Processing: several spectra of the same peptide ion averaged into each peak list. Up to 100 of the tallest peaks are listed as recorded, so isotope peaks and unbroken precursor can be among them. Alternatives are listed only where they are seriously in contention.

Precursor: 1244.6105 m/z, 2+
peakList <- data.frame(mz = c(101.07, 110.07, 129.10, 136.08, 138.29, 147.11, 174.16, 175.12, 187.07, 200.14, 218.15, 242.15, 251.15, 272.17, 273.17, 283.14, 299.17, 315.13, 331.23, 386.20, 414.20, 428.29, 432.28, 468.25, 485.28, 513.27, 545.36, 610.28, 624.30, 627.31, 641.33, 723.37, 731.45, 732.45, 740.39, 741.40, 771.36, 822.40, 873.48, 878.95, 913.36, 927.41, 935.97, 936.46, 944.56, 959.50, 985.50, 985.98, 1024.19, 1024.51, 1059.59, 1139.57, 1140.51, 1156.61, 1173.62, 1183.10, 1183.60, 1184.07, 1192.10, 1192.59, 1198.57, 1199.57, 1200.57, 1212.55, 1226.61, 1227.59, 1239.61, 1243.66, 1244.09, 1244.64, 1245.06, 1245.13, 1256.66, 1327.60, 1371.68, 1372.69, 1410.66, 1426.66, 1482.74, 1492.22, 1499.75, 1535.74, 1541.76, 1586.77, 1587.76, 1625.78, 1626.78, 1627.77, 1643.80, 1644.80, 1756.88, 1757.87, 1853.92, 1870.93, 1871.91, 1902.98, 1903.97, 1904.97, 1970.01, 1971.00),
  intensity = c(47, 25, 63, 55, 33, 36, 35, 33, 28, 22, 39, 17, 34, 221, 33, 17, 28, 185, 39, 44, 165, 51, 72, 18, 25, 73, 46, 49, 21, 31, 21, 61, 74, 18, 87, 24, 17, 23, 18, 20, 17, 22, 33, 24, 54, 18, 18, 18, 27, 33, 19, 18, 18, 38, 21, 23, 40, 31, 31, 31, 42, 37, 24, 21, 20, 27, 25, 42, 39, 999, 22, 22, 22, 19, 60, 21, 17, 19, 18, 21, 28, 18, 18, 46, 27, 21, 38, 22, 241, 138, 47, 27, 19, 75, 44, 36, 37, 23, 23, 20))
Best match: GEQVVNIGSQDM[+57.0215]NDNVWLTLAK
ID confidence: 0.90
Close rivals: GEQVVNIGSQD[+57.0215]MNDNVWLTLAK (0.10)
Monoisotopic mass: 2487.2064 Da
Cleavages seen: 14 of 21
Taxon: Escherichia coli
Residues whose order the peaks leave open: G1-E2, G8-M12, N13-D14, N15-V16
Peak assignments (top candidate):
y_1 147.11
y_2 218.15
y_3 331.23
y_4 432.28
y_5 545.36
y_6 731.45
y_8 944.56
y_10 1173.62
b_2 187.07
b_3 315.13
b_4 414.20
b_5 513.27
b_6 627.31
b_7 740.39
y_1-H2O 129.10
y_2-H2O 200.14
y_10-NH3 1156.61
y_13-H2O 1586.77
b_6-NH3 610.28
b_7-NH3 723.37
a_4 386.20
a_5 485.28
immonium Q 101.07
y_6 isotope 732.45
b_7 isotope 741.40
y_13-H2O isotope 1587.76

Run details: Source organism: Escherichia coli. How were the ions fragmented? By HCD.